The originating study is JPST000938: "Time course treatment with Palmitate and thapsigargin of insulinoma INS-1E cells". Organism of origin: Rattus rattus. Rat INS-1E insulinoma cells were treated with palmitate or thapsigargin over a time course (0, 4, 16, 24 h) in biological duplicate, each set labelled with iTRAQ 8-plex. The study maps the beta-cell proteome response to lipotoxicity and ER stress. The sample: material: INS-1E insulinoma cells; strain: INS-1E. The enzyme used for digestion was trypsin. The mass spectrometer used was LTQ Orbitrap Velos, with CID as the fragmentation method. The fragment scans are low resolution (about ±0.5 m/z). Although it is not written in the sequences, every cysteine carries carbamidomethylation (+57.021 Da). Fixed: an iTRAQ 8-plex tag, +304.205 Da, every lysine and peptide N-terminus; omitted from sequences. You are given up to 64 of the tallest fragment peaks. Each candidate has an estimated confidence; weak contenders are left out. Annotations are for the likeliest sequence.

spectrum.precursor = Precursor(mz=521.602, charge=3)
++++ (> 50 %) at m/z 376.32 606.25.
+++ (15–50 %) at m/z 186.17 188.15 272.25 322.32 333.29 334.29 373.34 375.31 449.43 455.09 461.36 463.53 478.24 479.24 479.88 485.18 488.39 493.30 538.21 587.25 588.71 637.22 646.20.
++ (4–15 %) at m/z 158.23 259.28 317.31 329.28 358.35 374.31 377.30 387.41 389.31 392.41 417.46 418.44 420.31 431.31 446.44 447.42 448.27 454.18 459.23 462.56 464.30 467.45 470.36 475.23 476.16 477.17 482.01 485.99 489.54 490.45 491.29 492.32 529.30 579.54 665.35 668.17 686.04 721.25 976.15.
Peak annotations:
| m/z | ion |
|---|---|
| 272.25 | y2 +PR |
| 387.41 | y3 +D |
| 488.39 | y4 +T |
| 587.25 | y5 +V |
| 479.24 | y9++ |
| 376.32 | b1 +A |
| 606.25 | b3 +TE |
| 538.21 | b8++ |
| 588.71 | b9++ +T |
| 449.43 | a2 |
| 377.30 | b1 iso1 |
| 489.54 | y4 iso1 |
Candidate sequences:
  ATEPGSEVTDPR [near certain, 99%]
Modifications: only the fixed ones
Calculated mass: 1561.7891 Da
Explained intensity: 38%
Backbone bonds with an ion: 6 of 11
Source protein: DNA-directed RNA polymerase I subunit RPA34 (Polr1g, A6J8M5)
Precursor neutral mass: 1561.784 Da